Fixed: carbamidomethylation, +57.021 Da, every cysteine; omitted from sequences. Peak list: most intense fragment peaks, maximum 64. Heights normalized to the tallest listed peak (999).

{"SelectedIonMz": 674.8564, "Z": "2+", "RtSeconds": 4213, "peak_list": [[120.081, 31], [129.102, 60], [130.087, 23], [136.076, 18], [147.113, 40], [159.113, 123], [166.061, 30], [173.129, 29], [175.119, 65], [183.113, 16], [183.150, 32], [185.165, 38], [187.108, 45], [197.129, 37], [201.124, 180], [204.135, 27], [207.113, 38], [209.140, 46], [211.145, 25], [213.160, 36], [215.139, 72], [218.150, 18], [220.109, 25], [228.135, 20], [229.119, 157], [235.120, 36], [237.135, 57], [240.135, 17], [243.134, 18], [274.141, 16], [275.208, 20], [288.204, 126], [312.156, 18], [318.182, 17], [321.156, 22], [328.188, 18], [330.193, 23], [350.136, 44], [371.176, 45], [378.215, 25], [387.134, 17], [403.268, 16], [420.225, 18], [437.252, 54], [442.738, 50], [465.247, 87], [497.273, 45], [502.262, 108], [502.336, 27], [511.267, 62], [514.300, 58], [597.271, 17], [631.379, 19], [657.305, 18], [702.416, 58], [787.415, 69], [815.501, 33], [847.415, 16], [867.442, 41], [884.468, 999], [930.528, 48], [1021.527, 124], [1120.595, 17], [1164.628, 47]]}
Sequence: DIVHPICPELR [99%]
PTMs: only the fixed ones
Molecular formula: C59H97N17O17S
Calculated monoisotopic mass: 1347.6969 Da
Precursor error: +1.0 ppm
Matched intensity: 72%
Cleavages seen: 7 of 10
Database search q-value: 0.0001
Organism: Fusobacterium nucleatum
Measured neutral mass: 1347.698 Da
Interpreted peaks:
175.119 → y(1)+
288.204 → y(2)+
514.300 → y(4)+
787.415 → y(6)+
884.468 → y(7)+
442.738 → y(7)++
1021.527 → y(8)+
511.267 → y(8)++
1120.595 → y(9)+
229.119 → b(2)+
328.188 → b(3)+
465.247 → b(4)+
497.273 → y(4)-NH3+
657.305 → y(5)-NH3+
867.442 → y(7)-NH3+
502.262 → y(8)-H2O++
201.124 → a(2)+
437.252 → a(4)+
183.150 → internal PI-CO
185.165 → internal IV-CO
209.140 → internal VH-CO
211.145 → internal PI
213.160 → internal IV
215.139 → internal EL-CO
235.120 → internal HP
237.135 → internal VH
243.134 → internal EL
371.176 → internal PIC
387.134 → internal CPE
597.271 → internal PICPE

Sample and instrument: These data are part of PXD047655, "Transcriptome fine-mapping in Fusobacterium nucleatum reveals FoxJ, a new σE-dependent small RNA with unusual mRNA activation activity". Sample species: Fusobacterium nucleatum subsp. nucleatum ATCC 23726. Conditions of this sample: strain: ATCC 23726; material: cells; genome: NZ_CP028109.1. Proteolysis was carried out with trypsin. Instrument and fragmentation method: Orbitrap Fusion, HCD.